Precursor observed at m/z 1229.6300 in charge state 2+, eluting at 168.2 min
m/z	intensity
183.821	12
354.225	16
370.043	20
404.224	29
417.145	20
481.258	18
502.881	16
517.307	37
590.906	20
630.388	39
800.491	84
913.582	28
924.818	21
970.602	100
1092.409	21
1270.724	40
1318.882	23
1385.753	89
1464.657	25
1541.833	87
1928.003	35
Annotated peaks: 404.224 = y3 +QTR, 517.307 = y4 +L, 630.388 = y5 +L, 800.491 = y7 +GL, 913.582 = y8 +L, 970.602 = y9 +G, 1270.724 = y11 +NW, 1385.753 = y12 +D, 1541.833 = y14 +GV, 1928.003 = y18
Top hit: GLTC(cam)VSNNAGVDNWGLGLLLQTR
How sure: 90%
Mods: carbamidomethylation on C4
Chemical formula: C105H172N32O34S
Monoisotopic mass: 2457.2434 Da
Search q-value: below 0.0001
Protein match: Probable succinyl-CoA:3-ketoacid coenzyme A transferase, mitochondrial (C05C10.3, Q09450)
Neutral mass: 2457.245 Da
Order not shown by the fragments: G1-V5, S6-A9, G10-V11, N13-W14, G17-L18, Q21-R23

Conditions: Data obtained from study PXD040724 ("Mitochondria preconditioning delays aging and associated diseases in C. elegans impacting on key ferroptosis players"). Sample source (organism): Caenorhabditis elegans. Experimental condition: material: whole worms; extract: tryptic digest of worm lysate. Digested with trypsin. Which instrument? Q Exactive.